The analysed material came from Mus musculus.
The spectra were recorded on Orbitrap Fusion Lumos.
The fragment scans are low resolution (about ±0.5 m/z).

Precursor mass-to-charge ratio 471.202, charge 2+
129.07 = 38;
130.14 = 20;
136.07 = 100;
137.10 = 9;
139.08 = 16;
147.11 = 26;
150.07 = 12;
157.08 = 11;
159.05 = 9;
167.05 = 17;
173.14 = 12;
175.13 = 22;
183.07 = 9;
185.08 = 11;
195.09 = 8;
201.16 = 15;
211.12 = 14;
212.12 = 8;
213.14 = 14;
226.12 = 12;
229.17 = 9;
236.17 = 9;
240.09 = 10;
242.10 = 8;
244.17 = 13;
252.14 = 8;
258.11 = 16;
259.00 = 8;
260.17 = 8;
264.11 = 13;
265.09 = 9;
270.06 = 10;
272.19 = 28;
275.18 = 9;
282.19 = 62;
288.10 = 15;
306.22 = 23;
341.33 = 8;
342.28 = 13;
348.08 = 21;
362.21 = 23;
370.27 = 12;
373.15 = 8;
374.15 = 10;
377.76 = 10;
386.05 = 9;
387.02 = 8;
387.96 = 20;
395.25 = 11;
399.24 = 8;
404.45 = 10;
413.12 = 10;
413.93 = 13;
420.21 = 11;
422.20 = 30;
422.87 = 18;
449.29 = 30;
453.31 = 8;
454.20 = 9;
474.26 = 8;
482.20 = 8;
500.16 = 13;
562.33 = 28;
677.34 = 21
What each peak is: y1 (147.11), y2 (275.18), y3 (362.21), y4 (449.29), y5 (562.33), y6 (677.34), b2 (265.09), y1-H2O (129.07), y2-NH3 (258.11), b2-H3PO4 (167.05), b4-H3PO4 (395.25), b5-H3PO4 (482.20), precursor-H3PO4^2+ (422.20)
Interpretation: S[+79.9663]PDLSSQK
How sure: 99%
Other contenders: none
Chemical formula: C35H61N10O18P
Share of listed intensity explained: 26%
Bonds covered: 6 of 7
Protein match: 1-phosphatidylinositol 3-phosphate 5-kinase (Pikfyve, Q9Z1T6)
Protein's organism: Mus musculus
Observed mass: 940.389 Da
Residues whose order the peaks leave open: S1-P2